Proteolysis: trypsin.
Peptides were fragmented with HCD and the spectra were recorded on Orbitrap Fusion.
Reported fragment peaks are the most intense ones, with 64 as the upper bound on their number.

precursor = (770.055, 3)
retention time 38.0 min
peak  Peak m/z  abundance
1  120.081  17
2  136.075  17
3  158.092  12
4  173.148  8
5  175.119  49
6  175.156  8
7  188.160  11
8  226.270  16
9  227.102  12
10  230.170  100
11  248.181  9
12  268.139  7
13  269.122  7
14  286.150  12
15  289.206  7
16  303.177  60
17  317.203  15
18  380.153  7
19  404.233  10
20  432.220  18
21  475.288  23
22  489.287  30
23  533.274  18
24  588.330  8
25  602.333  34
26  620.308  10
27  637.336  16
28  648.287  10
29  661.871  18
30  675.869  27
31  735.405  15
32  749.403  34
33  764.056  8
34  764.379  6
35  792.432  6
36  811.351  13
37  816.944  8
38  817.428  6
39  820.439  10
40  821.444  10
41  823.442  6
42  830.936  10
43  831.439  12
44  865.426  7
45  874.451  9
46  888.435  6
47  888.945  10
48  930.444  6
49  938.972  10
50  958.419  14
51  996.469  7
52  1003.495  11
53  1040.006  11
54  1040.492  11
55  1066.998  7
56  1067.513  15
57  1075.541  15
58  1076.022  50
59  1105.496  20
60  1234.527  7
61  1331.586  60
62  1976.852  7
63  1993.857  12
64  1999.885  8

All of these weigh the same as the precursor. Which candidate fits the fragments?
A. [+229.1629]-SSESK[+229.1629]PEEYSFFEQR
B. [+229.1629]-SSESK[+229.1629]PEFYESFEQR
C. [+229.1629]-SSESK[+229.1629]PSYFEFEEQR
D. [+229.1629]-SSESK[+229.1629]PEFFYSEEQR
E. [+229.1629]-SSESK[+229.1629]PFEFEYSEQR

D fits best. b and y ions matched: 18 for A, 20 for B, 16 for C, 24 for D and 19 for E.

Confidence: firm
Fragment matches:
ion	m/z
imm(F)	120.081
imm(Y)	136.075
y1-17	158.092
y1	175.119
internal-PE	227.102
tag ion	230.170
y2-17	286.150
a1	289.206
y2	303.177
b1	317.203
b2	404.233
y3	432.220
b5^2+	489.287
b3	533.274
b7^2+	602.333
b4	620.308
y5	648.287
b8^2+	675.869
b9^2+	749.403
parent-18^3+	764.056
parent-17^3+	764.379
y6	811.351
b10^2+	830.936
b10^2+ 13C	831.439
b11^2+	874.451
y12^2+	888.435
y12^2+ 13C	888.945
b12-17^2+	930.444
b12^2+	938.972
y7	958.419
y14^2+	996.469
b13^2+	1003.495
b14^2+	1067.513
y8	1105.496
y9	1234.527
y10	1331.586